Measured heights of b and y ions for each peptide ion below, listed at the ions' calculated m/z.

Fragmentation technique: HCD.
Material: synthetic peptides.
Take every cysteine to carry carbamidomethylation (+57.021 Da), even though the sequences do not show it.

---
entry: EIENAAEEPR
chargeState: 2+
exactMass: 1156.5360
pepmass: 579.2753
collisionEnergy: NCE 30
productMz: [175.119, 243.134, 272.172, 372.177, 401.214, 458.212, 486.219, 530.257, 557.257, 601.294, 672.331, 786.374, 915.417, 1028.501]
i: [4, 24, 65, 5, 28, 1, 2, 54, 7, 100, 48, 66, 85, 1]
ann: ["y1", "b2", "y2", "b3", "y3", "y8^2", "b4", "y4", "b5", "y5", "y6", "y7", "y8", "y9"]

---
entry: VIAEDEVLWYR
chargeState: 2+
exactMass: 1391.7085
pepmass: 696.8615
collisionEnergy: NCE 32
productMz: [175.119, 213.160, 284.197, 338.182, 413.239, 524.262, 528.266, 637.346, 657.309, 736.414, 865.457, 980.484, 1109.526, 1180.563, 1293.647]
i: [8, 37, 9, 10, 2, 18, 2, 19, 4, 12, 18, 29, 23, 100, 4]
ann: ["y1", "b2", "b3", "y2", "b4", "y3", "b5", "y4", "b6", "y5", "y6", "y7", "y8", "y9", "y10"]

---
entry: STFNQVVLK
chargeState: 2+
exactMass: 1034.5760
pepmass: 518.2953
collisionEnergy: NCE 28
productMz: [147.113, 189.087, 260.197, 336.155, 350.721, 359.265, 424.255, 450.198, 458.334, 474.779, 578.257, 586.392, 677.325, 700.435, 776.394, 847.504, 948.551]
i: [44, 69, 42, 2, 1, 30, 33, 4, 20, 9, 3, 26, 3, 80, 2, 100, 2]
ann: ["y1", "b2", "y2", "b3", "y6^2", "y3", "y7^2", "b4", "y4", "y8^2", "b5", "y5", "b6", "y6", "b7", "y7", "y8"]

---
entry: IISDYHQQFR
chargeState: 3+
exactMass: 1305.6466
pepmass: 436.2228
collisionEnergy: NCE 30
productMz: [175.119, 227.175, 322.187, 358.185, 439.717, 450.246, 497.230, 540.747, 578.305, 597.289, 715.363, 878.427, 993.454, 1080.486]
i: [15, 9, 10, 58, 54, 24, 16, 100, 62, 30, 28, 8, 4, 4]
ann: ["y1", "b2", "y2", "y5^2", "y6^2", "y3", "y7^2", "y8^2", "y4", "y9^2", "y5", "y6", "y7", "y8"]

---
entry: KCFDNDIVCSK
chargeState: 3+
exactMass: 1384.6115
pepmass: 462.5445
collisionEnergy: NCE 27
productMz: [147.113, 234.145, 247.126, 289.133, 303.668, 333.139, 390.653, 394.175, 436.201, 493.244, 551.228, 606.328, 665.271, 721.355, 780.298, 893.382]
i: [10, 16, 3, 4, 2, 2, 5, 34, 7, 100, 10, 17, 6, 4, 57, 3]
ann: ["y1", "y2", "y4^2", "b2", "y5^2", "b5^2", "b6^2", "y3", "b3", "y4", "b4", "y5", "b5", "y6", "b6", "b7"]

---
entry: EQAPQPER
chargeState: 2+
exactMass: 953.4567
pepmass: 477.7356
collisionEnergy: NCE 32
productMz: [175.119, 258.108, 313.666, 329.146, 349.185, 401.214, 529.273, 626.326, 697.363]
i: [13, 20, 40, 4, 6, 63, 13, 100, 48]
ann: ["y1", "b2", "y5^2", "b3", "y6^2", "y3", "y4", "y5", "y6"]

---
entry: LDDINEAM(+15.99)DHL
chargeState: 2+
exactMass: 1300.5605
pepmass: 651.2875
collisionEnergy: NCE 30
productMz: [229.118, 269.161, 344.145, 384.188, 423.177, 457.229, 479.719, 531.223, 602.260, 700.315, 731.303, 845.346, 958.430, 1073.457, 1170.473, 1188.484]
i: [37, 13, 100, 8, 2, 6, 2, 13, 39, 2, 25, 85, 16, 28, 4, 24]
ann: ["b2", "y2", "b3", "y3", "y7^2", "b4", "y8^2", "y4", "y5", "b6", "y6", "y7", "y8", "y9", "b10", "y10"]

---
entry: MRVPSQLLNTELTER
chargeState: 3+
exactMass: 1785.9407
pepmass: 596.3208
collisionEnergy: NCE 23
productMz: [175.119, 288.149, 304.162, 350.184, 374.695, 387.217, 405.209, 406.726, 431.717, 463.268, 488.259, 518.293, 520.289, 544.801, 570.813, 571.302, 635.335, 647.336, 691.877, 699.361, 700.873, 742.401, 748.384, 750.407, 812.445, 828.457, 862.427, 925.529, 975.511, 1039.572, 1088.595]
i: [4, 2, 5, 15, 6, 6, 18, 81, 9, 48, 9, 35, 17, 3, 23, 16, 9, 34, 4, 46, 2, 2, 39, 2, 73, 1, 100, 23, 20, 6, 4]
ann: ["y1", "b2", "y2", "b6^2", "y6^2", "b3", "y3", "b7^2", "y7^2", "b8^2", "y8^2", "y4", "b9^2", "y9^2", "b10^2", "b5", "b11^2", "y5", "b12^2", "b6", "y12^2", "b13^2", "y6", "y13^2", "b7", "y14^2", "y7", "b8", "y8", "b9", "y9"]

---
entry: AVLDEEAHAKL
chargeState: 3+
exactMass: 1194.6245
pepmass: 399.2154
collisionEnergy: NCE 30
productMz: [132.102, 171.113, 234.650, 260.197, 331.234, 399.211, 456.725, 468.293, 513.267, 539.330, 668.373, 797.415, 912.442]
i: [41, 86, 3, 29, 27, 13, 60, 39, 41, 42, 33, 56, 100]
ann: ["y1", "b2", "y4^2", "y2", "y3", "y7^2", "y8^2", "y4", "y9^2", "y5", "y6", "y7", "y8"]